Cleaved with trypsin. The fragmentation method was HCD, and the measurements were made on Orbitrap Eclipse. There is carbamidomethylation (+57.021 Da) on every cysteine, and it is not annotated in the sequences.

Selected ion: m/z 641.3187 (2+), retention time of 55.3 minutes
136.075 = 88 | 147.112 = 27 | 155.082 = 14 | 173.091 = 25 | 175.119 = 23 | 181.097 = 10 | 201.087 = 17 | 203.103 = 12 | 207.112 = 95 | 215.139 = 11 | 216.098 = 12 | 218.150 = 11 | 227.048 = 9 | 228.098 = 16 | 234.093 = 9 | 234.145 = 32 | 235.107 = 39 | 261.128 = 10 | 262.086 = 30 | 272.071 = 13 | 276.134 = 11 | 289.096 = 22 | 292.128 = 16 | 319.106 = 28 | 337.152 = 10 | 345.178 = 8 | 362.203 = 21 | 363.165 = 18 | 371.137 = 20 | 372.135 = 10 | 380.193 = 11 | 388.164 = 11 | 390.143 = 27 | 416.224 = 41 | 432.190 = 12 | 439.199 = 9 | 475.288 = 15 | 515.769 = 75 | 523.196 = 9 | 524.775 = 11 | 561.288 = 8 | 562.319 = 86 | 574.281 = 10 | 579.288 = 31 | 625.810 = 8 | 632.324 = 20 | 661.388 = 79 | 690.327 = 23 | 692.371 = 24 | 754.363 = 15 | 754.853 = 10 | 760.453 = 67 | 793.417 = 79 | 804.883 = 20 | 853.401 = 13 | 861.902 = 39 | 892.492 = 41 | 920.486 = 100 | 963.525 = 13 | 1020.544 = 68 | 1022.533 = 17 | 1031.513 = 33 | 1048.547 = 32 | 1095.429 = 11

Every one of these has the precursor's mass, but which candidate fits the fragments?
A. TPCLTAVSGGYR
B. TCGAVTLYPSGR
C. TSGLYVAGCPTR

The answer is B. Matched b and y ions: 1 for A, 11 for B and 2 for C.

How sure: 0.90
Fragment ions: 136.075: Imm-Y, 175.119: y1, 234.093: a2, 262.086: b2, 289.096: internal-CGA, 319.106: b3, 372.135: b4-H2O, 388.164: internal-CGAV, 390.143: b4, 416.224: y4, 579.288: y5, 692.371: y6, 793.417: y7, 892.492: y8, 963.525: y9, 1020.544: y10